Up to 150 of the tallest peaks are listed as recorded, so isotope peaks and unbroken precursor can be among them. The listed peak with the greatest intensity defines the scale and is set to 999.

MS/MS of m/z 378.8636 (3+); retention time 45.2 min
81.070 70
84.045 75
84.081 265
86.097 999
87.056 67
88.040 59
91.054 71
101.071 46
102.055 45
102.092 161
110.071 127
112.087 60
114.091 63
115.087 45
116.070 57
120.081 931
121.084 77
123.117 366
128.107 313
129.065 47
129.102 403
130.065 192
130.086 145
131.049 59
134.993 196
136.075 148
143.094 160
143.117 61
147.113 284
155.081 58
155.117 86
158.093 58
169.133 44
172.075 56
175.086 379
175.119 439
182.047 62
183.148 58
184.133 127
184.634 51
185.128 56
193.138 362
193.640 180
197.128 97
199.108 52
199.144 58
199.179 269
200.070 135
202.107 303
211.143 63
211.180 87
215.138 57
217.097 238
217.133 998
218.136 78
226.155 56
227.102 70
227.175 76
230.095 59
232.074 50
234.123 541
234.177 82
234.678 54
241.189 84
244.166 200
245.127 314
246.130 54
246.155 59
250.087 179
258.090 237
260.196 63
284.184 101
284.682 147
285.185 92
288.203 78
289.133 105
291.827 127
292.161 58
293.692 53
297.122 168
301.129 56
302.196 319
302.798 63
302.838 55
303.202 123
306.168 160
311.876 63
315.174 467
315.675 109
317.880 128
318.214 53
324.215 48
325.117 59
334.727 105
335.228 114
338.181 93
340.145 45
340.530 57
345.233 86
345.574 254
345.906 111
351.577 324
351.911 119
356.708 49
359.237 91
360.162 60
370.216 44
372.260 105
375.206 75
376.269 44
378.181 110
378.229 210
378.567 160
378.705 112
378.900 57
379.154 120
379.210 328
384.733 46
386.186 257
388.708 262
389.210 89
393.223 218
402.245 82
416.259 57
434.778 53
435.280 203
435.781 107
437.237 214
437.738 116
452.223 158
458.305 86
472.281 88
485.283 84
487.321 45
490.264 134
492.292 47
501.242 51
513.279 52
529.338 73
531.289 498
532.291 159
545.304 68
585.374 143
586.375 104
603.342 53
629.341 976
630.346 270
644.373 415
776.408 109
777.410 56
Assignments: 147.113 (y1) | 244.166 (y2) | 372.260 (y3) | 629.341 (y5) | 315.174 (y5^2) | 776.408 (y6) | 388.708 (y6^2) | 437.237 (y7^2) | 291.827 (y7^3) | 129.102 (y1-H2O) | 130.086 (y1-NH3) | 226.155 (y2-H2O) | 87.056 (a1) | 234.123 (a2) | 386.186 (internal PC(cam)K) | 84.081 (imm. K-NH3) | 120.081 (imm. F) | 121.084 (imm. F iso1) | 292.161 (y7^3 iso1) | 315.675 (y5^2 iso1) | 389.210 (y6^2 iso1) | 437.738 (y7^2 iso1) | 630.346 (y5 iso1) | 777.410 (y6 iso1)
Proposed peptide: NFPFPC(cam)KPK (confidence 0.99)
Elemental formula: C54H79N13O12S; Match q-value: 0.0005; Protein match: Phospholipase B1, membrane-associated (Plb1, Q3TTY0); Residues: 47-55; Species: Mus musculus; Precursor neutral mass: 1133.569 Da; Order taken from the database: N1-F2, P5-C6

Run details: The sample analysed here came from Mus musculus. Recorded for this sample: strain: C57BL/6; material: jejunum enterocytes. The proteins were cleaved with trypsin. Fragmentation: HCD.